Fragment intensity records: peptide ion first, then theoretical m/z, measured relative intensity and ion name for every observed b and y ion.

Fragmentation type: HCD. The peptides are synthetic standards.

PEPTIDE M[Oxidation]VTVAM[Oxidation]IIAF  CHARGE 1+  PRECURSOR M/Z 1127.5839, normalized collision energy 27
778.384|1000 [b7]
665.300|761 [b6]
891.468|466 [b8]
518.264|404 [b5]
962.505|235 [b9]
447.227|160 [b4]
247.111|145 [b2]
348.159|134 [b3]
610.327|70 [y5]
681.364|42 [y6]
350.207|23 [y3]
881.480|18 [y8]
463.292|14 [y4]
166.086|10 [y1]

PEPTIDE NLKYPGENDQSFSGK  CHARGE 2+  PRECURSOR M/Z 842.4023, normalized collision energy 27
1165.512|1000 [y11]
519.293|555 [b4]
1328.575|345 [y12]
728.839|231 [y13(2+)]
356.229|152 [b3]
228.134|107 [b2]
653.325|62 [y6]
664.791|57 [y12(2+)]
1068.459|56 [y10]
291.166|37 [y3]
1456.670|37 [y13]
882.395|34 [y8]
785.381|34 [y14(2+)]
583.260|32 [y11(2+)]
525.267|25 [y5]
1031.479|24 [b9]
768.352|21 [y7]
204.134|20 [y2]
438.235|17 [y4]
802.409|13 [b7]
616.345|12 [b5]
1011.438|12 [y9]
1393.638|12 [b12]
1159.538|6 [b10]
147.113|6 [y1]
1246.570|5 [b11]

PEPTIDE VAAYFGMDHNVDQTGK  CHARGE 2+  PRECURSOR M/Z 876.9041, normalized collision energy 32
242.150|1000 [b3]
171.113|731 [b2]
1201.527|597 [y11]
674.801|427 [y12(2+)]
1348.595|409 [y12]
305.182|397 [y3]
204.134|353 [y2]
898.438|332 [y8]
756.333|317 [y13(2+)]
791.851|302 [y14(2+)]
548.267|284 [y5]
761.379|259 [y7]
1013.465|246 [y9]
601.267|217 [y11(2+)]
433.241|203 [y4]
827.370|187 [y15(2+)]
405.213|177 [b4]
1320.568|149 [b12]
147.113|145 [y1]
1144.505|125 [y10]
647.336|117 [y6]
1106.472|93 [b10]
1511.658|89 [y13]
1205.541|68 [b11]
1448.626|65 [b13]
992.429|57 [b9]
1582.695|46 [y14]
552.282|40 [b5]
572.756|39 [y10(2+)]
449.723|38 [y8(2+)]
609.303|35 [b6]
855.371|28 [b8]
1549.674|25 [b14]
1606.695|18 [b15]
740.344|16 [b7]
660.788|10 [b12(2+)]

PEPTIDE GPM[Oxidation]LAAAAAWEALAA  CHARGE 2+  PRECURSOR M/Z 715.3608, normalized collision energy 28
1156.546|1000 [b12]
770.387|865 [b9]
557.275|537 [b6]
486.238|483 [b5]
161.092|431 [y2]
628.312|394 [b7]
956.466|384 [b10]
699.349|378 [b8]
415.201|299 [b4]

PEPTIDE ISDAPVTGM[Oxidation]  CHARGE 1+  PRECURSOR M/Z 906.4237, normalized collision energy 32
324.122|1000 [y3]
520.244|989 [y5]
166.053|628 [y1]
484.240|288 [b5]
316.150|286 [b3]
223.075|247 [y2]
387.187|235 [b4]

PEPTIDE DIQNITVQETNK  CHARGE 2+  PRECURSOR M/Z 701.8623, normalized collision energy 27
819.421|1000 [y7]
1046.548|439 [y9]
471.220|304 [b4]
619.305|270 [y5]
932.505|232 [y8]
718.373|219 [y6]
584.304|200 [b5]
357.177|181 [b3]
229.118|155 [b2]
587.807|150 [y10(2+)]
491.246|115 [y4]
1174.606|103 [y10]
362.203|96 [y3]
261.156|65 [y2]
147.113|43 [y1]
685.352|35 [b6]
784.420|10 [b7]
466.756|9 [y8(2+)]
1041.521|9 [b9]

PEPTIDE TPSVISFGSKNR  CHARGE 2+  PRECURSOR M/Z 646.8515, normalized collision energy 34
795.411|1000 [y7]
908.495|816 [y8]
596.328|369 [y11(2+)]
1094.595|358 [y10]
199.108|296 [b2]
561.310|270 [y5]
708.379|269 [y6]
385.208|234 [b4]
286.140|226 [b3]
1007.563|174 [y9]
504.285|118 [y9(2+)]
504.289|118 [y4]
175.119|118 [y1]
547.801|108 [y10(2+)]
454.751|88 [y8(2+)]
498.292|73 [b5]
398.209|73 [y7(2+)]
289.162|40 [y2]
417.257|25 [y3]
585.324|20 [b6]
354.693|19 [y6(2+)]
1191.648|19 [y11]

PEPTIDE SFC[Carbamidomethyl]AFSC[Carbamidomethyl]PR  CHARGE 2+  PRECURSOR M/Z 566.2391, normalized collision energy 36
737.340|1000 [y6]
666.303|980 [y5]
897.371|964 [y7]
519.234|529 [y4]
175.119|438 [y1]
235.108|203 [b2]
272.172|200 [y2]
432.202|147 [y3]
395.138|126 [b3]
466.175|43 [b4]